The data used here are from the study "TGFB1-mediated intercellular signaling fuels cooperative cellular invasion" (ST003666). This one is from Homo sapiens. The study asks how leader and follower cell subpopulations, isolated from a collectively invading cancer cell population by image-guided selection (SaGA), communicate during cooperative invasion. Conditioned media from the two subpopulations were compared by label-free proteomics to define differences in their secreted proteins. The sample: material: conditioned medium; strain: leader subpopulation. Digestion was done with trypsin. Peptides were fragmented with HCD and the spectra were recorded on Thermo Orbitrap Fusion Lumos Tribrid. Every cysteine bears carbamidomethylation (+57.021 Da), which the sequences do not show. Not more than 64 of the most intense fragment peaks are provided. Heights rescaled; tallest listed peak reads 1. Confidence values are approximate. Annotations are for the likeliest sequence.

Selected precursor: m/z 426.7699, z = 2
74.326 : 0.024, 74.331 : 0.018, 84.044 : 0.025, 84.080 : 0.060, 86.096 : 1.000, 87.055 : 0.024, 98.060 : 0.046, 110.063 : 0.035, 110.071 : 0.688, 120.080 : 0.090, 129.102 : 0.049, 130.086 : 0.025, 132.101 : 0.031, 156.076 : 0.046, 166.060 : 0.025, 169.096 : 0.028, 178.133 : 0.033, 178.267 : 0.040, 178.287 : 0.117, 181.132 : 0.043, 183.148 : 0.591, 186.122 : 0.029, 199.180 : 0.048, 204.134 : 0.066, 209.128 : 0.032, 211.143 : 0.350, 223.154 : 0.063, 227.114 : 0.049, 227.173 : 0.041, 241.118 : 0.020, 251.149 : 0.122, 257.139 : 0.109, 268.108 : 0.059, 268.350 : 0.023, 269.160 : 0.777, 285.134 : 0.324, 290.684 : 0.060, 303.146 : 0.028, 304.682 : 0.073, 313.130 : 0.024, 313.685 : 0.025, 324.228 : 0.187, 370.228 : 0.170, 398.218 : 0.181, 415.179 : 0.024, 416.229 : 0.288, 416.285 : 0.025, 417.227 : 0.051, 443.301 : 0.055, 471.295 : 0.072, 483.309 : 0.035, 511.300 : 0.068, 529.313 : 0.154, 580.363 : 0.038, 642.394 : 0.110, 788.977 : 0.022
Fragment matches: y1 at 132.101, y2 at 269.160, y3 at 416.229, y4 at 529.313, y5 at 642.394, y6++ at 370.228, b2 at 211.143, b3 at 324.228, y2-H2O at 251.149, y3-H2O at 398.218, y4-H2O at 511.300, a2 at 183.148, internal-LI-CO at 199.180, internal-LI at 227.173, internal-FH-CO at 257.139, internal-FH at 285.134, internal-PLIF at 471.295, immonium L/I at 86.096, immonium H at 110.071, immonium F at 120.080
Match: LPLIFHL [0.99]
Molecular formula: C44H69N9O8
Mass error: -1.9 ppm
Source protein: N-acetylgalactosamine-6-sulfatase (GALNS, P34059)
Species: Homo sapiens
Neutral mass: 851.525 Da
Specificity: one end was not made by the enzyme
Order taken from the database: none